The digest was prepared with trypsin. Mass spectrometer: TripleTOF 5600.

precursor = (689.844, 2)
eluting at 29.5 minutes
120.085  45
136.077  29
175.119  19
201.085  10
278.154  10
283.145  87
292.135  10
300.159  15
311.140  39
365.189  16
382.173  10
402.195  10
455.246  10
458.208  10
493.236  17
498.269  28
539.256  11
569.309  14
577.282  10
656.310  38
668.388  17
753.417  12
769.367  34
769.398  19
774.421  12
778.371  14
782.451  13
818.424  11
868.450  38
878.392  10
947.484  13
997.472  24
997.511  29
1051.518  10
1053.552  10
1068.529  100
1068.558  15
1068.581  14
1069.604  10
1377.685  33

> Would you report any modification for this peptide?
No modification to report.

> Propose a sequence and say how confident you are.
{"FYAEVLYQSMK": "90%"}

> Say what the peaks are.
{"1068.529": "y9", "283.145": "a2", "311.140": "b2", "868.450": "y7", "656.310": "y5", "997.511": "y8", "136.077": "imm. Y", "997.472": "b8-NH3", "769.398": "y6", "493.236": "y4", "365.189": "y3", "300.159": "internal AEV", "278.154": "y2", "382.173": "b3", "1051.518": "y9-NH3"}

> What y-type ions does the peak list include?
y2, y3, y4, y5, y6, y7, y8 and y9.

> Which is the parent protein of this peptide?
Annexin A13 (TcWFU_009948, A0ABR4QIZ0, Taenia crassiceps), residues 251 to 261.

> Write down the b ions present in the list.
b2 and b3.

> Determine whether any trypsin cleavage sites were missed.
It has none.